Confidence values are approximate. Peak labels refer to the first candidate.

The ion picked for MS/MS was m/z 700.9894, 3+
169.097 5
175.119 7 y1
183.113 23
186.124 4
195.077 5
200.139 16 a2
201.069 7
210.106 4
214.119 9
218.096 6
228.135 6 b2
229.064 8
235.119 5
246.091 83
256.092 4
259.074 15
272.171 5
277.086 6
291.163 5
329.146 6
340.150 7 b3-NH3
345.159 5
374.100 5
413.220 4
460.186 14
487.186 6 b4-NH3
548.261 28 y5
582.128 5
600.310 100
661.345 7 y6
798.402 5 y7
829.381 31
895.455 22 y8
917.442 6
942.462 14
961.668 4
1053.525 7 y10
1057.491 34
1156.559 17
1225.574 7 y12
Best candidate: QVEM[Oxidation]DSAVGDASPHIANMGR
Reliability: 90%
Other candidates: n/a
Precursor mass error: +4.7 ppm
Explained intensity: 21%
Bonds covered: 8 of 19
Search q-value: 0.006
Precursor neutral mass: 2099.946 Da
Stretches of unproven order: Q1-V2, E3-V8, G9-D10, A11-S12, A16-G19

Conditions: Protease: trypsin. The instrument in this experiment was Q Exactive.